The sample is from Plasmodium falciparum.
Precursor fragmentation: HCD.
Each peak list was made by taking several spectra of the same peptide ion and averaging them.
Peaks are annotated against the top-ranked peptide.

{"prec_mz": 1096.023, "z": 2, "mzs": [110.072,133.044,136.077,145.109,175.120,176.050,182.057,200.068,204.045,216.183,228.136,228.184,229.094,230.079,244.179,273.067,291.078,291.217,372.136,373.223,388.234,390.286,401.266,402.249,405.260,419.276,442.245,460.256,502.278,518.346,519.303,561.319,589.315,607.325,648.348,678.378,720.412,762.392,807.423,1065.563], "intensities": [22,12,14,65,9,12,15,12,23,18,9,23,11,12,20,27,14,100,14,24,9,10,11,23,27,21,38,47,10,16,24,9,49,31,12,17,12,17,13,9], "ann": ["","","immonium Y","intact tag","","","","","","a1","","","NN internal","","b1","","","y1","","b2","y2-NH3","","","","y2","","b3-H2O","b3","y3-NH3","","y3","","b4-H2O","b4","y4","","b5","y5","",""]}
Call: [+144.1021]-VESFISSENYENENNK[+144.1021] 99%
Modified residues: an iTRAQ 4-plex tag on the N-terminus and an iTRAQ 4-plex tag on K16 | Chemical formula: C88[13C]6H143N23[15N]2O35 | Matched intensity: 61%